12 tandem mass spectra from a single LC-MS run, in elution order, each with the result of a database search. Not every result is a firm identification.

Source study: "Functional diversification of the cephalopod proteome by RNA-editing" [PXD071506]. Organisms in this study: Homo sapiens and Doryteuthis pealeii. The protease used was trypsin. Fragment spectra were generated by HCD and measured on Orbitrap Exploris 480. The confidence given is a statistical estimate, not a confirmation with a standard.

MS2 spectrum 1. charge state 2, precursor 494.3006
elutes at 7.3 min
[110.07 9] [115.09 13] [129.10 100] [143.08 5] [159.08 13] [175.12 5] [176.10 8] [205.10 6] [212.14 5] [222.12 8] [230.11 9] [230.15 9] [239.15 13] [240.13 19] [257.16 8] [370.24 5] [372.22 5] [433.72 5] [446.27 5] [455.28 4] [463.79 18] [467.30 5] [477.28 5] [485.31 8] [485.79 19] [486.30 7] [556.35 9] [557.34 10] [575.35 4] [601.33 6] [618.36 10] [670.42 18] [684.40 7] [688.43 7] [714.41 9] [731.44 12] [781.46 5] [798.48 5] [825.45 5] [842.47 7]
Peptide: KQLATKAAR[Deamidated]
Assignment confidence: high
Runners-up: none in contention
Chemical formula: C42H78N14O13
Theoretical neutral mass: 986.5873 Da
Precursor error: -0.6 ppm
Explained intensity: 40%
Neutral mass: 986.587 Da
Assigned peaks:
[110.07 9][?] [115.09 13][?] [129.10 100][?] [143.08 5][?] [159.08 13][y1-NH3] [175.12 5][?] [176.10 8][y1] [205.10 6][?] [212.14 5][b4-H2O++] [222.12 8][?] [230.11 9][y2-NH3] [230.15 9][?] [239.15 13][b2-H2O] [240.13 19][b2-NH3] [257.16 8][b2] [370.24 5][b3] [372.22 5][int(ATKA)] [433.72 5][?] [446.27 5][y4] [455.28 4][?] [463.79 18][?] [467.30 5][?] [477.28 5][?] [485.31 8][?] [485.79 19][p-NH3++] [486.30 7][?] [556.35 9][?] [557.34 10][?] [575.35 4][?] [601.33 6][y6-NH3] [618.36 10][y6] [670.42 18][b6] [684.40 7][?] [688.43 7][?] [714.41 9][y7-NH3] [731.44 12][y7] [781.46 5][?] [798.48 5][?] [825.45 5][?] [842.47 7][y8-NH3]

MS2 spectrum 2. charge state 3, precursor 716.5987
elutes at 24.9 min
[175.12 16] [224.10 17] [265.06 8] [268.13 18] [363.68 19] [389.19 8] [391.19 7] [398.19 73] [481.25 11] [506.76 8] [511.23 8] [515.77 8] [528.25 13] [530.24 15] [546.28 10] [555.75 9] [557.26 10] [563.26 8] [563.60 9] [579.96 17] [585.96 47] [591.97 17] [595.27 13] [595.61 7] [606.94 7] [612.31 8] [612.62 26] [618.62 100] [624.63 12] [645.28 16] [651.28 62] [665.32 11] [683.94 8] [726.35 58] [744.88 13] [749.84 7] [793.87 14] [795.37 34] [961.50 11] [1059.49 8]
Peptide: S[Phospho]PTAS[Phospho]EKS[Phospho]VKS[Phospho]PTHSER
Assignment confidence: high
Runners-up: S[Phospho]PT[Phospho]ASEKS[Phospho]VKS[Phospho]PTHSER, very low
The fragments leave the site open.
Chemical formula: C75H130N24O41P4
Theoretical neutral mass: 2146.7776 Da
Precursor error: -1.5 ppm
Explained intensity: 36%
Neutral mass: 2146.774 Da
Assigned peaks, assuming the first:
[175.12 16][y1] [224.10 17][?] [265.06 8][b2] [268.13 18][b3-H3PO4] [363.68 19][y6++] [389.19 8][?] [391.19 7][y3] [398.19 73][y7-H3PO4++] [481.25 11][?] [506.76 8][?] [511.23 8][y8++] [515.77 8][?] [528.25 13][y4] [530.24 15][?] [546.28 10][?] [555.75 9][?] [557.26 10][?] [563.26 8][?] [563.60 9][?] [579.96 17][?] [585.96 47][?] [591.97 17][?] [595.27 13][y10-H3PO4++] [595.61 7][?] [606.94 7][?] [612.31 8][?] [612.62 26][?] [618.62 100][?] [624.63 12][?] [645.28 16][?] [651.28 62][?] [665.32 11][?] [683.94 8][p-H3PO4+++] [726.35 58][y6] [744.88 13][?] [749.84 7][?] [793.87 14][?] [795.37 34][y7-H3PO4] [961.50 11][?] [1059.49 8][?]

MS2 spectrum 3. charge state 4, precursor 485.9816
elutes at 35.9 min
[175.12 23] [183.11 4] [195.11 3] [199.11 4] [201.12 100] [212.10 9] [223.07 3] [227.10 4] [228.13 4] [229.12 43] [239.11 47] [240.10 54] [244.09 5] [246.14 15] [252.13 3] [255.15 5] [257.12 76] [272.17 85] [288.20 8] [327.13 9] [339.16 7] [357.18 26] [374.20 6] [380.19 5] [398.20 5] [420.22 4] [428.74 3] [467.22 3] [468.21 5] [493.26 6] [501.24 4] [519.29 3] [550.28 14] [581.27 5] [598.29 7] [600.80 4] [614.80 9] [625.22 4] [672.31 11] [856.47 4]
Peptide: KYQVSIHENEDPNDPR
Assignment confidence: very high
Runners-up: none in contention
Chemical formula: C82H125N25O30
Theoretical neutral mass: 1939.9024 Da
Precursor error: -2.6 ppm
Explained intensity: 31%
Neutral mass: 1939.897 Da
Assigned peaks:
[175.12 23][y1] [183.11 4][?] [195.11 3][?] [199.11 4][?] [201.12 100][?] [212.10 9][?] [223.07 3][?] [227.10 4][?] [228.13 4][?] [229.12 43][?] [239.11 47][?] [240.10 54][?] [244.09 5][?] [246.14 15][?] [252.13 3][?] [255.15 5][y2-NH3] [257.12 76][?] [272.17 85][y2] [288.20 8][?] [327.13 9][int(DPN)] [339.16 7][?] [357.18 26][?] [374.20 6][?] [380.19 5][int(IHE)] [398.20 5][?] [420.22 4][b3] [428.74 3][b7++] [467.22 3][int(SIHE)] [468.21 5][?] [493.26 6][b8++] [501.24 4][y4] [519.29 3][b4] [550.28 14][b9++] [581.27 5][y5-NH3] [598.29 7][y5] [600.80 4][?] [614.80 9][b10++] [625.22 4][?] [672.31 11][b11++] [856.47 4][b7]

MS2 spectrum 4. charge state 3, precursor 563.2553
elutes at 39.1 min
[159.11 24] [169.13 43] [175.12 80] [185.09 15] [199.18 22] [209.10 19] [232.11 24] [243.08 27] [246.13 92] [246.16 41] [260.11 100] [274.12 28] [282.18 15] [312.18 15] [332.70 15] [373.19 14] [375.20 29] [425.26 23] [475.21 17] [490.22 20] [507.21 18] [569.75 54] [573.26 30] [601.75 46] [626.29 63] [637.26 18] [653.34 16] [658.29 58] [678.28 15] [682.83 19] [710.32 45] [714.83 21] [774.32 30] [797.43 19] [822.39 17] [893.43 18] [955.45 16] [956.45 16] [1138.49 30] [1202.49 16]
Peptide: HAGS[Phospho]EVDLDEKLHR at M+2
Assignment confidence: moderate
Runners-up: none in contention
Neutral mass: 1686.744 Da (M+2 peak)
Assigned peaks:
[159.11 24][?] [169.13 43][?] [175.12 80][y1] [185.09 15][?] [199.18 22][?] [209.10 19][b2] [232.11 24][?] [243.08 27][?] [246.13 92][?] [246.16 41][?] [260.11 100][?] [274.12 28][?] [282.18 15][?] [312.18 15][y2] [332.70 15][y5-H2O++] [373.19 14][?] [375.20 29][?] [425.26 23][y3] [475.21 17][?] [490.22 20][?] [507.21 18][?] [569.75 54][?] [573.26 30][?] [601.75 46][?] [626.29 63][?] [637.26 18][?] [653.34 16][?] [658.29 58][?] [678.28 15][b7-H3PO4] [682.83 19][?] [710.32 45][?] [714.83 21][?] [774.32 30][?] [797.43 19][y6] [822.39 17][?] [893.43 18][?] [955.45 16][?] [956.45 16][?] [1138.49 30][?] [1202.49 16][?]

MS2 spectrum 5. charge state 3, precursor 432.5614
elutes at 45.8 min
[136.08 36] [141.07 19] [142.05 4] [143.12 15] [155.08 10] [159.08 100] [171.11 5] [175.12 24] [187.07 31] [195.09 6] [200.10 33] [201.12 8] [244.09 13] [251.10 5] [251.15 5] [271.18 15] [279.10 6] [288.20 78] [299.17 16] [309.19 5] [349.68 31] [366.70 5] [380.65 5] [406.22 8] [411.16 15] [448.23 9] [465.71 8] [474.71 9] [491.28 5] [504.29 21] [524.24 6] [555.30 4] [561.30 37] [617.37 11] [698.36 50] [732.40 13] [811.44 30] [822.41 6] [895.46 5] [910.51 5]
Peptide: DAGAAVIHGTDLR
Assignment confidence: very high
Runners-up: none in contention
Chemical formula: C54H90N18O19
Theoretical neutral mass: 1294.6630 Da
Precursor error: -0.5 ppm
Explained intensity: 73%
Neutral mass: 1294.662 Da
Assigned peaks:
[136.08 36][?] [141.07 19][?] [142.05 4][?] [143.12 15][int(AV-CO)] [155.08 10][?] [159.08 100][a2] [171.11 5][int(AV)] [175.12 24][y1] [187.07 31][b2] [195.09 6][int(HG)] [200.10 33][int(AGA)] [201.12 8][?] [244.09 13][b3] [251.10 5][?] [251.15 5][int(IH)] [271.18 15][y2-NH3] [279.10 6][?] [288.20 78][y2] [299.17 16][int(GAAV)] [309.19 5][?] [349.68 31][y6++] [366.70 5][?] [380.65 5][?] [406.22 8][y7++] [411.16 15][int(HGTD)] [448.23 9][?] [465.71 8][?] [474.71 9][?] [491.28 5][y9++] [504.29 21][?] [524.24 6][?] [555.30 4][y11++] [561.30 37][y5] [617.37 11][?] [698.36 50][y6] [732.40 13][?] [811.44 30][y7] [822.41 6][?] [895.46 5][?] [910.51 5][y8]

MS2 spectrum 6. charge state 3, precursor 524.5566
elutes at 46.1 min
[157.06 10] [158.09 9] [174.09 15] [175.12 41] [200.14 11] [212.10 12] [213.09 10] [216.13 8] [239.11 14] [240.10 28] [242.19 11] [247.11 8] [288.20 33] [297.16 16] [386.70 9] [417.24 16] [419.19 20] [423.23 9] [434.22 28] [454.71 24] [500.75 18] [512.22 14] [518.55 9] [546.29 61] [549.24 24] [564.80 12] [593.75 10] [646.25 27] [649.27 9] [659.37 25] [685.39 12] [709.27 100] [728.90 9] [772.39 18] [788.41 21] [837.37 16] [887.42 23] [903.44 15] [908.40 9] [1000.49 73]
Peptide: QQEYDAKC[Carbamidomethyl]DQMR
Assignment confidence: very high
Runners-up: none in contention
Chemical formula: C62H98N20O24S2
Theoretical neutral mass: 1570.6504 Da
Precursor error: -1.6 ppm
Explained intensity: 45%
Neutral mass: 1570.648 Da
Assigned peaks:
[157.06 10][?] [158.09 9][y1-NH3] [174.09 15][?] [175.12 41][y1] [200.14 11][int(AK)] [212.10 12][?] [213.09 10][?] [216.13 8][?] [239.11 14][b2-H2O] [240.10 28][b2-NH3] [242.19 11][?] [247.11 8][?] [288.20 33][?] [297.16 16][?] [386.70 9][?] [417.24 16][?] [419.19 20][y6++] [423.23 9][?] [434.22 28][y3] [454.71 24][y7++] [500.75 18][?] [512.22 14][?] [518.55 9][p-H2O+++] [546.29 61][?] [549.24 24][y4] [564.80 12][?] [593.75 10][y9++] [646.25 27][b5-H2O] [649.27 9][y10-H2O++] [659.37 25][?] [685.39 12][?] [709.27 100][y5] [728.90 9][?] [772.39 18][?] [788.41 21][?] [837.37 16][y6] [887.42 23][?] [903.44 15][?] [908.40 9][y7] [1000.49 73][?]

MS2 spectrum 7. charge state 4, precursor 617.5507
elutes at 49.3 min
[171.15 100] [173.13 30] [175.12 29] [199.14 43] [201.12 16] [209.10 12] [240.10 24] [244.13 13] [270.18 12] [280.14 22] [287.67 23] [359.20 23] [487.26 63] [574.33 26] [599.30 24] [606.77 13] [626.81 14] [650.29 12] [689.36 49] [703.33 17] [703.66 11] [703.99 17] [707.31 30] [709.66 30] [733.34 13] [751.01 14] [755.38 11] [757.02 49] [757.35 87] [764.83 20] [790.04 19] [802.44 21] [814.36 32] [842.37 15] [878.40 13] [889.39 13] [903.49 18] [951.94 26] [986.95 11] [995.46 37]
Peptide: VVAAHSFKVDNSSLTGESEPQSR plus a sodium ion in place of a proton (+21.982 Da), site not determined
Assignment confidence: high
Runners-up: none in contention
Neutral mass: 2466.174 Da
Assigned peaks:
[171.15 100][a2] [173.13 30][int(SL-CO)] [175.12 29][y1] [199.14 43][b2] [201.12 16][int(SL)] [209.10 12][int(AH)] [240.10 24][?] [244.13 13][y4++] [270.18 12][b3] [280.14 22][int(AAH)] [287.67 23][?] [359.20 23][?] [487.26 63][y4] [574.33 26][?] [599.30 24][?] [606.77 13][y11++] [626.81 14][?] [650.29 12][y12++] [689.36 49][?] [703.33 17][y6] [703.66 11][?] [703.99 17][?] [707.31 30][y13++] [709.66 30][y19+++] [733.34 13][y20+++] [751.01 14][?] [755.38 11][?] [757.02 49][y21+++] [757.35 87][y21+++ 13C] [764.83 20][y14++] [790.04 19][y22+++] [802.44 21][?] [814.36 32][y15++] [842.37 15][?] [878.40 13][y16++] [889.39 13][?] [903.49 18][?] [951.94 26][y17++] [986.95 11][?] [995.46 37][y18++]

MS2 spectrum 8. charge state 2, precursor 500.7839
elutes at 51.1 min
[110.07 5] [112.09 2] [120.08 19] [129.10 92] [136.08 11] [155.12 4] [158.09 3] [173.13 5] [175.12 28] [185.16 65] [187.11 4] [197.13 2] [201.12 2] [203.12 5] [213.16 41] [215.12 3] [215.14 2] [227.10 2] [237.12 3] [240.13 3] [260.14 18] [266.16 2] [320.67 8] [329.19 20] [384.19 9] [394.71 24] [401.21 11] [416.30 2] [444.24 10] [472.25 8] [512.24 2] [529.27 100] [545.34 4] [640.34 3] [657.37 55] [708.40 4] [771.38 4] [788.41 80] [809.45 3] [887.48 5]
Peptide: LVMKGAPER
Assignment confidence: very high
Runners-up: none in contention
Chemical formula: C43H77N13O12S
Theoretical neutral mass: 999.5535 Da
Precursor error: -0.3 ppm
Explained intensity: 74%
Neutral mass: 999.553 Da
Assigned peaks:
[110.07 5][?] [112.09 2][immonium R-NH3] [120.08 19][?] [129.10 92][?] [136.08 11][?] [155.12 4][?] [158.09 3][y1-NH3] [173.13 5][?] [175.12 28][y1] [185.16 65][a2] [187.11 4][?] [197.13 2][?] [201.12 2][?] [203.12 5][?] [213.16 41][b2] [215.12 3][?] [215.14 2][?] [227.10 2][int(PE)] [237.12 3][?] [240.13 3][?] [260.14 18][int(MK)] [266.16 2][?] [320.67 8][y6-NH3++] [329.19 20][y6++] [384.19 9][y3-NH3] [394.71 24][y7++] [401.21 11][y3] [416.30 2][?] [444.24 10][y8++] [472.25 8][y4] [512.24 2][y5-NH3] [529.27 100][y5] [545.34 4][?] [640.34 3][y6-NH3] [657.37 55][y6] [708.40 4][?] [771.38 4][y7-NH3] [788.41 80][y7] [809.45 3][?] [887.48 5][y8]

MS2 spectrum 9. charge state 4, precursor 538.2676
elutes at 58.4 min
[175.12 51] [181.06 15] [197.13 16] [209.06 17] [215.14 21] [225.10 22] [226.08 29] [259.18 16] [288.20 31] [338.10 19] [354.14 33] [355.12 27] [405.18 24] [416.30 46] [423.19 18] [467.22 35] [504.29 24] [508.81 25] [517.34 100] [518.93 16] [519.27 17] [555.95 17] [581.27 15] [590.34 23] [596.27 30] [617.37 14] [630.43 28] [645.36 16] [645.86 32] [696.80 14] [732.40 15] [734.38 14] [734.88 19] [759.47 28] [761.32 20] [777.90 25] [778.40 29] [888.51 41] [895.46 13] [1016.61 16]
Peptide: QNELE[Dehydrated]SC[Carbamidomethyl]QYKEEITKLR
Assignment confidence: moderate
Runners-up: QNELES[Dehydrated]C[Carbamidomethyl]QYKEEITKLR, very low; QNE[Dehydrated]LESC[Carbamidomethyl]QYKEEITKLR, very low
The fragments leave the site open.
Neutral mass: 2149.041 Da
Assigned peaks, assuming the first:
[175.12 51][y1] [181.06 15][?] [197.13 16][int(IT-H2O)] [209.06 17][?] [215.14 21][int(IT)] [225.10 22][b2-H2O] [226.08 29][b2-NH3] [259.18 16][y4++] [288.20 31][y2] [338.10 19][?] [354.14 33][b3-H2O] [355.12 27][b3-NH3] [405.18 24][?] [416.30 46][y3] [423.19 18][?] [467.22 35][b4-H2O] [504.29 24][?] [508.81 25][y8++] [517.34 100][y4] [518.93 16][y12+++] [519.27 17][y12+++ 13C] [555.95 17][y13+++] [581.27 15][?] [590.34 23][y9++] [596.27 30][b5] [617.37 14][?] [630.43 28][y5] [645.36 16][y10-H2O++] [645.86 32][y10-NH3++] [696.80 14][?] [732.40 15][?] [734.38 14][y11++] [734.88 19][y11++ 13C] [759.47 28][y6] [761.32 20][?] [777.90 25][y12++] [778.40 29][y12++ 13C] [888.51 41][y7] [895.46 13][?] [1016.61 16][y8]

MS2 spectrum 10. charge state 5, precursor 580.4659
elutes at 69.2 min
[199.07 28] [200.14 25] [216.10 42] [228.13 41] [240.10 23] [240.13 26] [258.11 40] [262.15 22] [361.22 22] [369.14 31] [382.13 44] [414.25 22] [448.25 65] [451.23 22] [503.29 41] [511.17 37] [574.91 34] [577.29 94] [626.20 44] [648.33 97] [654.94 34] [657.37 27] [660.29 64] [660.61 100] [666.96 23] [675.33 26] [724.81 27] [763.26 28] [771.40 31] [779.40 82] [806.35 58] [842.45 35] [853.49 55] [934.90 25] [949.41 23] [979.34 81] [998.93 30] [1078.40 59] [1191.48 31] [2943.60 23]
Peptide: AIQSSTSQVQEQYEKLVSEHDNC[Cysteinyl]R
Assignment confidence: high
Runners-up: none in contention
Chemical formula: C117H188N36O46S2
Theoretical neutral mass: 2897.2920 Da
Precursor error: +0.4 ppm
Explained intensity: 35%
Neutral mass: 2897.293 Da
Assigned peaks:
[199.07 28][y2++] [200.14 25][?] [216.10 42][?] [228.13 41][?] [240.10 23][?] [240.13 26][?] [258.11 40][?] [262.15 22][?] [361.22 22][?] [369.14 31][?] [382.13 44][y5++] [414.25 22][?] [448.25 65][?] [451.23 22][?] [503.29 41][?] [511.17 37][y3] [574.91 34][?] [577.29 94][?] [626.20 44][y4] [648.33 97][?] [654.94 34][?] [657.37 27][?] [660.29 64][y10++] [660.61 100][?] [666.96 23][?] [675.33 26][b7] [724.81 27][y11++] [763.26 28][y5] [771.40 31][?] [779.40 82][?] [806.35 58][y12++] [842.45 35][?] [853.49 55][?] [934.90 25][y14++] [949.41 23][?] [979.34 81][y7] [998.93 30][y15++] [1078.40 59][y8] [1191.48 31][y9] [2943.60 23][?]

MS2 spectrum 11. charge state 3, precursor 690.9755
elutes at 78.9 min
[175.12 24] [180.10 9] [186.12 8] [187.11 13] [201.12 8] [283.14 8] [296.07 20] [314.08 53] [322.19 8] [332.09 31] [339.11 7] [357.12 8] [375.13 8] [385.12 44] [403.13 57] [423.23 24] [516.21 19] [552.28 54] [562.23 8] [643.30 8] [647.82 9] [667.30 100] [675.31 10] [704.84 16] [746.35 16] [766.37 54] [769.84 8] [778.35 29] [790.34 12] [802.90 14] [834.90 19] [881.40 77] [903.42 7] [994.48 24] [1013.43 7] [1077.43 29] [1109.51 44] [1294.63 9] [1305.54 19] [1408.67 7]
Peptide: C[Pyro-carbamidomethyl]STALM[Oxidation]NGKDLDVDETFR
Assignment confidence: moderate
Runners-up: none in contention
Neutral mass: 2069.905 Da
Assigned peaks:
[175.12 24][y1] [180.10 9][?] [186.12 8][int(GK)] [187.11 13][?] [201.12 8][?] [283.14 8][?] [296.07 20][?] [314.08 53][b3-H2O] [322.19 8][y2] [332.09 31][b3] [339.11 7][?] [357.12 8][?] [375.13 8][a4] [385.12 44][b4-H2O] [403.13 57][b4] [423.23 24][y3] [516.21 19][b5] [552.28 54][y4] [562.23 8][?] [643.30 8][y17+++] [647.82 9][y11++] [667.30 100][y5] [675.31 10][?] [704.84 16][y12++] [746.35 16][y13-CH4SO++] [766.37 54][y6] [769.84 8][y13-NH3++] [778.35 29][y13++] [790.34 12][?] [802.90 14][y14-CH4SO++] [834.90 19][y14++] [881.40 77][y7] [903.42 7][?] [994.48 24][y8] [1013.43 7][b10-CH4SO] [1077.43 29][b10] [1109.51 44][y9] [1294.63 9][y11] [1305.54 19][b12] [1408.67 7][y12]

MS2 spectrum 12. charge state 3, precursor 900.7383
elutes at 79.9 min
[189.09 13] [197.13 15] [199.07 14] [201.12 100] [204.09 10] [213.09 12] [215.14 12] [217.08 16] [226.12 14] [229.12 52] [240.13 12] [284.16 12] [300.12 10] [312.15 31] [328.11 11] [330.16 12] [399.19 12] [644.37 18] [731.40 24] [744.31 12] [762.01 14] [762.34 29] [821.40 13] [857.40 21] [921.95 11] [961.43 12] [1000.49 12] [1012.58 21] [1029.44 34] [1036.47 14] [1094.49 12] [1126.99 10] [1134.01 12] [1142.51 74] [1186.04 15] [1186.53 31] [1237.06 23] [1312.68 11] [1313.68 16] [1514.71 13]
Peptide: DLTSPDDDAEKENKLGDIC[Cysteinyl]FSLR
Assignment confidence: very low
Runners-up: none in contention
Neutral mass: 2699.193 Da
Assigned peaks:
[189.09 13][int(TS)] [197.13 15][int(LT-H2O)] [199.07 14][?] [201.12 100][a2] [204.09 10][?] [213.09 12][int(PD)] [215.14 12][int(LT)] [217.08 16][?] [226.12 14][?] [229.12 52][b2] [240.13 12][?] [284.16 12][?] [300.12 10][int(SPD)] [312.15 31][b3-H2O] [328.11 11][int(PDD)] [330.16 12][b3] [399.19 12][b4-H2O] [644.37 18][?] [731.40 24][?] [744.31 12][b7] [762.01 14][?] [762.34 29][?] [821.40 13][y13++] [857.40 21][y6] [921.95 11][?] [961.43 12][?] [1000.49 12][?] [1012.58 21][?] [1029.44 34][y8] [1036.47 14][y17++] [1094.49 12][?] [1126.99 10][?] [1134.01 12][y19-NH3++] [1142.51 74][y9] [1186.04 15][y20++] [1186.53 31][y20++ 13C] [1237.06 23][?] [1312.68 11][?] [1313.68 16][?] [1514.71 13][?]